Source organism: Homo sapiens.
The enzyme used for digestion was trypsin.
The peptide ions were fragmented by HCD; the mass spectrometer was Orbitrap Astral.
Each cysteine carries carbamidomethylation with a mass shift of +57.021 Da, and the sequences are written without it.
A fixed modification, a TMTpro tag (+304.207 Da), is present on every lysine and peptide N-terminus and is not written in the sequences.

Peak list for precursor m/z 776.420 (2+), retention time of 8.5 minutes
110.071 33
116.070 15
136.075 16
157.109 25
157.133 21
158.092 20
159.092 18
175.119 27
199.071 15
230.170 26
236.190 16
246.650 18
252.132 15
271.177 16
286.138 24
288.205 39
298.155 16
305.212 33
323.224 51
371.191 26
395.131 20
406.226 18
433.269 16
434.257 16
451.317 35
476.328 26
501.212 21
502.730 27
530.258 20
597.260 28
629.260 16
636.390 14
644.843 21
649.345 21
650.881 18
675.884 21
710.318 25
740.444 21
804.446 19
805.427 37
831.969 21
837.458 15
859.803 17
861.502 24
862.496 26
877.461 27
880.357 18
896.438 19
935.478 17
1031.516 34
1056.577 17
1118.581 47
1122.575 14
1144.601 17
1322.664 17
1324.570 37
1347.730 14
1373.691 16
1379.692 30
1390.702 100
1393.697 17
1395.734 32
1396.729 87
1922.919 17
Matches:
  EIAEGMISEIR (prob. 90%)
PTMs: only the fixed ones
Monoisotopic mass: 1550.8299 Da
Explained intensity: 19%
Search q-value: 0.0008
Precursor neutral mass: 1550.825 Da
Order not fixed by the main ion series: I2-E4, I7-E9
Ion assignments: y1 175.119; y2 288.205; y7 805.427; y10 1118.581; b1 434.257; b5 804.446; b6 935.478; y1-18 157.109; y1-17 158.092; y2-17 271.177; whole tag 305.212